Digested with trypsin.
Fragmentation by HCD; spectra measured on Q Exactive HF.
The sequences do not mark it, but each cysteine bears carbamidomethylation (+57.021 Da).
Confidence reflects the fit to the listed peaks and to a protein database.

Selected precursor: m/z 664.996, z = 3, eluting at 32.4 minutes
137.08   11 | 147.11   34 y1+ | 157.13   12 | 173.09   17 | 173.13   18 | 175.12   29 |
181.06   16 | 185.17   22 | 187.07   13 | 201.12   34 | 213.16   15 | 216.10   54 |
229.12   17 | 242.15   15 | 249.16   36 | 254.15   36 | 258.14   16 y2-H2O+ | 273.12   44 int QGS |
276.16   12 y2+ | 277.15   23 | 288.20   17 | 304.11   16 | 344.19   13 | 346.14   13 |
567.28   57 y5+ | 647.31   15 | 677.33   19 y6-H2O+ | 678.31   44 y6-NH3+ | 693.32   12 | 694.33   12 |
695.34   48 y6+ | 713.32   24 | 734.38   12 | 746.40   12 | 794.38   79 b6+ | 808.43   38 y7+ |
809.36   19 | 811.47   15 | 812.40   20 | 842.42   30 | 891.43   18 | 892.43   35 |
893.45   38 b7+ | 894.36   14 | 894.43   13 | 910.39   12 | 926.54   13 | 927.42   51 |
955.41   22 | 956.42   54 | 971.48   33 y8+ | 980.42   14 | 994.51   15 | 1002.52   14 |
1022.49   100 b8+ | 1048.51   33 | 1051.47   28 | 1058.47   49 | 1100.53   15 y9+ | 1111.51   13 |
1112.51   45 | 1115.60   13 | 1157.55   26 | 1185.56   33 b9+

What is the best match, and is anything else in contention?
FYRPTEVEYLQGSFEK
ID confidence: 99%